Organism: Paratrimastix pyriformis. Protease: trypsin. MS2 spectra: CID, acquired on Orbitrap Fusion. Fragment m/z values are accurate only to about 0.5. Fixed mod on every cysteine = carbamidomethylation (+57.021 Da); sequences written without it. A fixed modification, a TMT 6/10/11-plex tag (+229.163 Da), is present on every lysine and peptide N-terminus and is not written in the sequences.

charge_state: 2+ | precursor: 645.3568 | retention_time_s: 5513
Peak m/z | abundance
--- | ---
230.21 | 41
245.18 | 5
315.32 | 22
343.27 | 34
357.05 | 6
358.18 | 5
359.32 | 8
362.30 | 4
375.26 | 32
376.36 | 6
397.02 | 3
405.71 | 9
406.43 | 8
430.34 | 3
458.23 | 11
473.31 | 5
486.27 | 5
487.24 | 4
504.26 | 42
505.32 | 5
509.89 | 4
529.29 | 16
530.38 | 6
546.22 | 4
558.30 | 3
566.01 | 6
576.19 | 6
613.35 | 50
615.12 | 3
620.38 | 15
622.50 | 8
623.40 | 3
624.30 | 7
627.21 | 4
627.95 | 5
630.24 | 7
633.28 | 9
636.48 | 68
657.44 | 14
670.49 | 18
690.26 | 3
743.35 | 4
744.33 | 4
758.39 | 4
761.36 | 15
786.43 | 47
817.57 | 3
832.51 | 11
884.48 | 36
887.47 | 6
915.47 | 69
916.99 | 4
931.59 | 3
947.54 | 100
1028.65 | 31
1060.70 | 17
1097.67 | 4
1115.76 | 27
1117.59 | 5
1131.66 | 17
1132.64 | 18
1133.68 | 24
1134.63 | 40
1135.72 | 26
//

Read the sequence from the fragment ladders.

From precursor m/z 645.3568 and charge 2+, the neutral mass comes to 1288.699 Da.

Take water plus a proton (19.018) as the start and read the y series from the C-terminus:
y ion 375.26: +356.24 = a gap, left open
y ion 504.26: +129.00 = E
y ion 633.28: +129.02 = E
y ion 761.36: +128.08 = Q
y ion 947.54: +186.18 = W
The last y ion falls 342.17 short of MH+, which corresponds to L/I with the terminal +229.16

b ions, from the N-terminus, starting at a proton (1.007):
b1 343.27: +342.26 = L/I with the terminal +229.16
b2 529.29: +186.02 = W
b3 657.44: +128.15 = Q
b4 786.43: +128.99 = E
b5 915.47: +129.04 = E
b6 1028.65: +113.18 = L/I
b7 1115.76: +87.11 = S
MH+ - H2O - last b ion: 155.94 = R

The match is IWQEELSR (calculated mass 1288.698 Da). Note that the steps do not separate L from I.

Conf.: confident, 99%
Matched peaks:
ion	m/z
y7	947.54
b5	915.47
precursor-H2O++	636.48
b4	786.43
y4	504.26
b1	343.27
y3	375.26
b6	1028.65
b7	1115.76
a1	315.32
b2	529.29
y6	761.36
b3	657.44
y5	633.28
a5	887.47
y3 M+1	376.36
b2 M+1	530.38
y2-NH3	245.18
y4 M+1	505.32
y4-H2O	486.27
y6-NH3	744.33
y6-H2O	743.35
b7-H2O	1097.67